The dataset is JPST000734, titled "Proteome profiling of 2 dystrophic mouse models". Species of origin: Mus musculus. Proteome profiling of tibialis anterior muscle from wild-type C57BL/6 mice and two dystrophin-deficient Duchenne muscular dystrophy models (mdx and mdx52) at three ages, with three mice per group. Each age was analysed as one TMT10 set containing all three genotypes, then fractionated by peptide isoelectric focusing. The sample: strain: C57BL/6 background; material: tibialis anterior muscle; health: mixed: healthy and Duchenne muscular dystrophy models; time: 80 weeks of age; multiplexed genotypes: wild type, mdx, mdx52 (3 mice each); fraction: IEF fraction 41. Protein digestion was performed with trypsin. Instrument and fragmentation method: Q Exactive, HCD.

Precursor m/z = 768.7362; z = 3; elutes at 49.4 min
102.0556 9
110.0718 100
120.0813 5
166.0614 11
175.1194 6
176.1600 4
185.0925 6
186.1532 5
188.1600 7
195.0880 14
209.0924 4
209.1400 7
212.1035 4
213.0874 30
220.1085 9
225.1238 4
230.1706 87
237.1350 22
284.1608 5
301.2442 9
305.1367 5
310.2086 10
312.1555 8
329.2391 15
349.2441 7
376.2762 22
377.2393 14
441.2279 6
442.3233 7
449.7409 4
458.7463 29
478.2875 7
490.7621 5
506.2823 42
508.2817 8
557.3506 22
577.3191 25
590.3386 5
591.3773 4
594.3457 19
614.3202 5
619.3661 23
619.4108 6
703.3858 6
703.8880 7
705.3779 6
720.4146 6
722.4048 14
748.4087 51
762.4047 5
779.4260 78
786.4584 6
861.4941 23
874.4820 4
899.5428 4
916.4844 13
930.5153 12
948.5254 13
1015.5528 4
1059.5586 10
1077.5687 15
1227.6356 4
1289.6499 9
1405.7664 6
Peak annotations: y1 at 376.2762, y2 at 594.3457, y3 at 722.4048, y4 at 779.4260, y5 at 916.4844, y5²⁺ at 458.7463, y6 at 1015.5528, y6²⁺ at 508.2817, y8 at 1227.6356, y8²⁺ at 614.3202, b1 at 377.2393, b2 at 506.2823, b3 at 619.3661, b4 at 748.4087, b5 at 861.4941, b6 at 948.5254, b7 at 1077.5687, b9 at 1289.6499, y2-NH3 at 577.3191, y3-NH3 at 705.3779, y4-NH3 at 762.4047, b6-H2O at 930.5153, b7-H2O at 1059.5586, a1 at 349.2441, a2 at 478.2875, a3 at 591.3773, a4 at 720.4146, int PD-CO at 185.0925, int HG at 195.0880, int VH-CO at 209.1400, int PD at 213.0874, int VH at 237.1350, int PDV at 312.1555, imm. E at 102.0556, imm. H at 110.0718, imm. F at 120.0813, whole tag at 230.1706
Peptide: [TMT6plex]-FEIELSEPDVHGQW[Dioxidation]K[TMT6plex]
Estimated confidence: 90%
Alternatives: nothing close
Chemical formula: C99[13C]8H160N22[15N]2O32; Calculated mass: 2303.1840 Da; Explained intensity: 80%; Taxon: Mus musculus